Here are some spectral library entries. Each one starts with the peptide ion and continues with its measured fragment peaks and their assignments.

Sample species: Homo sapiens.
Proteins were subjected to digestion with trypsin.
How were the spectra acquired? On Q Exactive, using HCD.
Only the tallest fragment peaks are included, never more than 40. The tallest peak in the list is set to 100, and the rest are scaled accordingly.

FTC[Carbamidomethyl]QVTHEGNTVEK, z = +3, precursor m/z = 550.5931
110.072 : 14 Imm-H
120.081 : 100 Imm-F
129.103 : 33 y1-H2O+
130.087 : 11 y1-NH3+
133.044 : 10 Imm-C(cam)
147.113 : 18 y1+
173.129 : 5 int(VT-CO)
175.120 : 15
176.108 : 38
178.065 : 8
185.166 : 5
199.145 : 5
201.124 : 6 int(VT)
216.136 : 5
221.129 : 34 a2+
240.135 : 6
249.124 : 13 b2+
256.166 : 16
258.146 : 17 y2-H2O+
262.087 : 7 int(TC[Carbamidomethyl])
276.156 : 13 y2+
277.119 : 6
289.098 : 14 int(C[Carbamidomethyl]Q)
322.155 : 9
457.223 : 7 y8++
459.244 : 5 y4-NH3+
486.269 : 89
507.745 : 5 y9++
532.281 : 13
533.269 : 5
612.802 : 10 y11-NH3++
647.339 : 10 y6+
656.337 : 11
692.814 : 5 y12-NH3++
701.327 : 24 y12++
751.851 : 16 y13++
776.383 : 10 y7+
913.438 : 10 y8+
1014.488 : 14 y9+
1113.557 : 8 y10+
How sure: 99%

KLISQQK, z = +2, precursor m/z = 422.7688
110.072 : 5
129.103 : 100 y1-H2O+
130.087 : 19 y1-NH3+
136.076 : 10
147.113 : 39 y1+
173.129 : 5 int(IS-CO)
175.119 : 10
197.165 : 15
201.124 : 7 int(IS)
224.177 : 5 b2-H2O+
225.160 : 5 b2-NH3+
240.135 : 6
242.151 : 5
242.185 : 4 b2+
249.160 : 23
257.126 : 6 int(QQ)
257.162 : 7 y2-H2O+
258.145 : 12 y2-NH3+
275.171 : 11 y2+
277.154 : 7
292.166 : 3
310.177 : 25
329.182 : 6 int(ISQ)
359.205 : 30
368.192 : 3
373.214 : 3
385.220 : 8 y3-H2O+
386.204 : 9 y3-NH3+
403.233 : 6 y3+
414.254 : 17 parent-NH3++
416.300 : 4
516.318 : 6
531.329 : 5
553.334 : 3 b5-NH3+
586.322 : 5 y5-NH3+
603.348 : 58 y5+
617.328 : 11
698.426 : 3 b6+
699.411 : 6 y6-NH3+
716.433 : 43 y6+
How sure: 98%